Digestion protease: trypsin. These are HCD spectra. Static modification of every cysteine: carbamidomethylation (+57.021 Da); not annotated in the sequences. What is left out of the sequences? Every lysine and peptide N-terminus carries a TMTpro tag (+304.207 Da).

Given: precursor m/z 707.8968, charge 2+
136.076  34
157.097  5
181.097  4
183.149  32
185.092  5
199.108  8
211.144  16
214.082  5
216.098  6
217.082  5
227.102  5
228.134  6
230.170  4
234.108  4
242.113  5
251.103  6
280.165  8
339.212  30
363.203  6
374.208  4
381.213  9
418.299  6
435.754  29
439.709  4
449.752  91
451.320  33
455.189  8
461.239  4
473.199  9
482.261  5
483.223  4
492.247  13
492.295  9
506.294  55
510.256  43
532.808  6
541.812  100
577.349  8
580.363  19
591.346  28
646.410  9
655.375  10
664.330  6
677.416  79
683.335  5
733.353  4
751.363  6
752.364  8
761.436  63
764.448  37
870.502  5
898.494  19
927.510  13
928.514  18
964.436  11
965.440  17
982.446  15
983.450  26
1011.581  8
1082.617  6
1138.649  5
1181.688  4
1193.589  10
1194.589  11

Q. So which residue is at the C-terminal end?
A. Serine, written S.

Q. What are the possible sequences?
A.
- LVEDHLAVQS	very high

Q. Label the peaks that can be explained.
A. 234.11 [y2] | 418.30 [b1] | 646.41 [b3] | 761.44 [b4] | 898.49 [b5] | 449.75 [b5(2+)] | 1011.58 [b6] | 506.29 [b6(2+)] | 1082.62 [b7] | 541.81 [b7(2+)] | 1181.69 [b8] | 591.35 [b8(2+)] | 655.38 [b9(2+)] | 216.10 [y2-H2O] | 217.08 [y2-NH3] | 752.36 [y7-NH3] | 532.81 [b7-H2O(2+)] | 870.50 [a5] | 228.13 [internal VQ]

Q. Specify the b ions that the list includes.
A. b1, b3, b4, b5, b6, b7, b8 and b9.

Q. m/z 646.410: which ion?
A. Peak at m/z 646.410, assigned b3: the first 3 residues (LVE), charge 1+.

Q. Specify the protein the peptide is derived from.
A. 2-oxoglutarate dehydrogenase complex component E1 (Ogdh, Q60597), residues 123 to 132 (not unique: other genes encoding it, 1).

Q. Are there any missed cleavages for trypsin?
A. None were missed.